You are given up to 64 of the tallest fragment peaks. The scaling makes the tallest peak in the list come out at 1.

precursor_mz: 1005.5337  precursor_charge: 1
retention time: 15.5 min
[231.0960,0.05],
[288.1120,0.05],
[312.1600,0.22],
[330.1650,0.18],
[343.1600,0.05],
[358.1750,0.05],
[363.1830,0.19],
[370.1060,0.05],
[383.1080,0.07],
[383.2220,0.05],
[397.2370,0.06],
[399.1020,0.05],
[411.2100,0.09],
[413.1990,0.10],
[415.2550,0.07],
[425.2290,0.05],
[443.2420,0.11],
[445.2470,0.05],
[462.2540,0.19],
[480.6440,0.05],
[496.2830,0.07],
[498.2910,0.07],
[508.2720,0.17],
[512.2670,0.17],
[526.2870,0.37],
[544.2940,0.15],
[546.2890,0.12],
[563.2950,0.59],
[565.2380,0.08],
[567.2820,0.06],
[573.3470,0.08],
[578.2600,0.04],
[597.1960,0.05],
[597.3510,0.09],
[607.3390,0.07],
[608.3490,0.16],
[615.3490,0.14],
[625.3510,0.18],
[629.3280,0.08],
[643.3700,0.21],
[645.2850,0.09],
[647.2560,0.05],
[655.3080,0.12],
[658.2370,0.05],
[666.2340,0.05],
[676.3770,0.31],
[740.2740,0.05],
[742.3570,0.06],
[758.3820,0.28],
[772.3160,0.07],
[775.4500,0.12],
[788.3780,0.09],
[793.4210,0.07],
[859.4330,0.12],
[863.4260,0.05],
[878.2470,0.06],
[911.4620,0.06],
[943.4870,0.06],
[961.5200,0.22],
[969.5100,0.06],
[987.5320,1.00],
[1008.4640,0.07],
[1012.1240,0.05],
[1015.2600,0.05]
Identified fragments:
231.0960,b2
330.1650,b3
363.1830,y3
415.2550,a4
425.2290,b4-H2O
443.2420,b4
462.2540,y4
526.2870,b5-H2O
544.2940,b5
546.2890,y5-NH3
563.2950,y5
625.3510,b6-H2O
643.3700,b6
676.3770,y6
758.3820,b7
775.4500,y7
859.4330,b8
987.5320,precursor-H2O
Ranked matches: {"ETVITVDTK": "85%", "TEVITVEKS": "15%"}
Molecular formula: C43H76N10O17
Share of listed intensity explained: 54%
From protein: Filamin-A (FLNA, P21333)
Taxon: Homo sapiens
Measured neutral mass: 1004.526 Da

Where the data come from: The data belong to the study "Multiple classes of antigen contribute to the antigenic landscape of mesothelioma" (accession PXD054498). The sample was obtained from Homo sapiens. Take into account that no protease digestion was applied to these peptides. The mass spectrometer was Bruker Daltonics timsTOF series.